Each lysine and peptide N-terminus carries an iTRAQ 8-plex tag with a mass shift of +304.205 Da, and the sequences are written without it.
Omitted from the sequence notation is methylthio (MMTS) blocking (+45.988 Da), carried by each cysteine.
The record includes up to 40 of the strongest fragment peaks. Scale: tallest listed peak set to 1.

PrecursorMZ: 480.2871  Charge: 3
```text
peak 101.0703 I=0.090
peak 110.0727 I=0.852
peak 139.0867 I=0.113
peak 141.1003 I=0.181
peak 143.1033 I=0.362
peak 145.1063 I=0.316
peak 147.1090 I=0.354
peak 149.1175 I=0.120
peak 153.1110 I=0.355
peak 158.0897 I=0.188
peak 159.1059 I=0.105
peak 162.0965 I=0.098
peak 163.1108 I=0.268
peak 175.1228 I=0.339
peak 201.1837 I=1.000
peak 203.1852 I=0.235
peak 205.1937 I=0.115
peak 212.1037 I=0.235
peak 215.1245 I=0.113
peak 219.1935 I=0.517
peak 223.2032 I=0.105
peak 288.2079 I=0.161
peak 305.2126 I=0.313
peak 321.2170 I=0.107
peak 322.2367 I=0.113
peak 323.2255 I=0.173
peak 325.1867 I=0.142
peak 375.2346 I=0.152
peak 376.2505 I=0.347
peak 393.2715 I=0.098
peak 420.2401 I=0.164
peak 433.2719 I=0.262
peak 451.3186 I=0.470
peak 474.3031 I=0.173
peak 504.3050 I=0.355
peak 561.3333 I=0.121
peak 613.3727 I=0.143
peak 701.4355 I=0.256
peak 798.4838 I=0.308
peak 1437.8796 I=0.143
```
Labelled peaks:
immonium Q 101.0703
immonium H 110.0727
y1-NH3 158.0897
intact tag 305.2126
internal PNI 325.1867
y3 375.2346
b1 376.2505
y4 474.3031
b2 504.3050
a3 613.3727
y6 701.4355
y7 798.4838
Leading candidate: AQHPNIVTVR
Conf.: very high
Modified residues: only the fixed ones; Neutral mass: 1437.839 Da; Order not fixed by the main ion series: N5-I6, T8-R10

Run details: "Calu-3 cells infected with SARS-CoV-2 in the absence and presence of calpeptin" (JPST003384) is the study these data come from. The sample analysed here came from Homo sapiens. Sample details: strain: Calu-3; material: cells. Enzymatic digestion was performed using trypsin. Mass spectrometer used: TripleTOF 5600.